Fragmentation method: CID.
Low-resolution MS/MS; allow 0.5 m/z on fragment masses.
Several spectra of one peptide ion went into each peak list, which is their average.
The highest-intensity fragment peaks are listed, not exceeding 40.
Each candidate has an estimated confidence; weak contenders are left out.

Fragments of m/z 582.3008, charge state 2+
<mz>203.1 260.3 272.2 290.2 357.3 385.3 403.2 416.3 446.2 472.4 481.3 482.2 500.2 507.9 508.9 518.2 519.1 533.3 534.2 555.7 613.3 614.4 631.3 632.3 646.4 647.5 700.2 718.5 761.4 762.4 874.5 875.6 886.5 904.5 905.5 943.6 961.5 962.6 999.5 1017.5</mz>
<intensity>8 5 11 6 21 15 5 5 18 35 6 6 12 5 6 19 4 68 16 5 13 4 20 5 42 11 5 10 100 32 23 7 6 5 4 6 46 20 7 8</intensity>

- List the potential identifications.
  * SDSLDISWLK	99%

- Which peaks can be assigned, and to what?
  * 761.4 = y6
* 533.3 = y4
* 961.5 = y8
* 646.4 = y5
* 472.4 = y8-H2O(2+)
* 762.4 = y6 13C
* 874.5 = y7
* 962.6 = y8 13C
* 631.3 = b6
* 518.2 = b5
* 446.2 = y3
* 534.2 = y4 13C
* 385.3 = b4-H2O
* 613.3 = b6-H2O
* 500.2 = b5-H2O
* 272.2 = b3-H2O
* 647.5 = y5 13C
* 718.5 = b7
* 203.1 = b2
* 1017.5 = b9
* 875.6 = y7 13C
* 999.5 = b9-H2O
* 481.3 = y8(2+)
* 943.6 = y8-H2O
* 886.5 = b8-H2O
* 290.2 = b3
* 700.2 = b7-H2O
* 260.3 = y2
* 904.5 = b8
* 403.2 = b4
* 632.3 = b6 13C
* 614.4 = b6-H2O 13C
* 519.1 = b5 13C

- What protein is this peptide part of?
  Type I restriction enzyme EcoKI methylase subunit (hsdM, P08957), residues 460 to 469.